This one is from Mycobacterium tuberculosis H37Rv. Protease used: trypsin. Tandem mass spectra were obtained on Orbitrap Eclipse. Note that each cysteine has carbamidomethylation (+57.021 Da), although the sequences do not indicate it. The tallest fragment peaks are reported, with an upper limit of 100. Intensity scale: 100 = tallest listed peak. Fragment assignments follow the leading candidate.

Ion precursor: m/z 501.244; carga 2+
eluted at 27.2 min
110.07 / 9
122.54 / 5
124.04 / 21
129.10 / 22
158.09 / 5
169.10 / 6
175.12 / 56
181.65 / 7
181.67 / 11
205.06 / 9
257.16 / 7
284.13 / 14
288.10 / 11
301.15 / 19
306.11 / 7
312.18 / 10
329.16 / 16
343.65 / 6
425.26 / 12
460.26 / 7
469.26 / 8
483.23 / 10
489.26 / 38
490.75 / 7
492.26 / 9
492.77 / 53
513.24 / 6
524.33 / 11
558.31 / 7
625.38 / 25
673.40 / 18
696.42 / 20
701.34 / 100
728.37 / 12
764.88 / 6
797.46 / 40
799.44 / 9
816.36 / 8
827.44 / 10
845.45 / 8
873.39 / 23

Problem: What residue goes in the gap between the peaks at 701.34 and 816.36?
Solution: Gap: 115.02 | Match: aspartate (D) | Residue mass: 115.03

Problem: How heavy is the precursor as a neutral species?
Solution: Using (m/z − 1.00728) × 2, the mass is 1000.473 Da.

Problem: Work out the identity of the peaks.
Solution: 175.12 is y1 +R, 489.26 is y3 +WQ, 701.34 is y5 +PD, 816.36 is y6 +D, 873.39 is y7 +G, 301.15 is b3 +KGD, 513.24 is b5 +PD, 158.09 is y1-NH3, 169.10 is b2-NH3, 284.13 is b3-NH3

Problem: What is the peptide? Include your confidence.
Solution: KGDPDWQR (confident)
Another precursor seems to contribute: GM(+15.99)TATVIHR, charge 2, m/z 501.26; its peaks: 205.06 is b2, 306.11 is b3, 312.18 is y2, 425.26 is y3, 524.33 is y4, 625.38 is y5, 696.42 is y6, 797.46 is y7